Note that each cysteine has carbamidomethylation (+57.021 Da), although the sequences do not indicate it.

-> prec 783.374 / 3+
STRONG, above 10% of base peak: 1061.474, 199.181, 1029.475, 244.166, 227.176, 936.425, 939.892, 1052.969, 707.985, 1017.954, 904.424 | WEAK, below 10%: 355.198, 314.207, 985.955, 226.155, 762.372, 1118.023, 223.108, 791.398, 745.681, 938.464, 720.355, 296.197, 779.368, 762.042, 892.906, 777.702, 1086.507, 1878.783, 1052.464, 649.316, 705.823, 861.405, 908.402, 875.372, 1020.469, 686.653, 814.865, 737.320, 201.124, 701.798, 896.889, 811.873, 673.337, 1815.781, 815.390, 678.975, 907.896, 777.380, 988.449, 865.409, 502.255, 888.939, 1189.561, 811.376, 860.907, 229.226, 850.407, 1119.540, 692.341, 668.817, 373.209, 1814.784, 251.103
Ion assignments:
mz,ion
244.166,y2 +PK
373.209,y3 +E
502.255,y4 +E
649.316,y5 +F
720.355,y6 +A
791.398,y7 +A
938.464,y8 +F
1189.561,y11 +GGH
673.337,y12^2 +R
811.376,y14^2 +M(+15.99)E
892.906,y15^2 +Y
936.425,y16^2 +S
1017.954,y17^2 +Y
678.975,y17^3
1061.474,y18^2 +S
707.985,y18^3
1118.023,y19^2 +I
745.681,y19^3
227.176,b2 +LI
314.207,b3 +S
705.823,b12^2
779.368,b13^2 +F
814.865,b14^2 +A
850.407,b15^2 +A
988.449,b17^2 +FE
1052.969,b18^2 +E
226.155,y2-18
355.198,y3-18
860.907,y15-64^2
904.424,y16-64^2
985.955,y17-64^2
1029.475,y18-64^2
1052.464,y18-18^2
296.197,b3-18
199.181,a2
762.042,prec-64^3
777.380,prec-18^3
777.702,prec-17^3
201.124,int(IS)
223.108,int(SY-28)
251.103,int(SY)
762.372,prec-64^3 iso1
811.873,y14^2 iso1
861.405,y15-64^2 iso1
Proposed sequence: LISYSYM(+15.99)ERGGHFAAFEEPK
Est. probability: 0.99
Next best: none
PTMs: oxidation on M7
Formula: C107H154N26O32S
Monoisotopic mass: 2347.0943 Da
Bond coverage: 15 of 19
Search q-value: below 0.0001

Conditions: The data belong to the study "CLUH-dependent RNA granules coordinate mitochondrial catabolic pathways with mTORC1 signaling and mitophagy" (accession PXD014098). Source species: Mus musculus. Sample details: material: primary hepatocytes; genotype: liver-specific Cluh knockout. Enzymatic digestion was performed using trypsin. Run on Q Exactive, fragmented with HCD.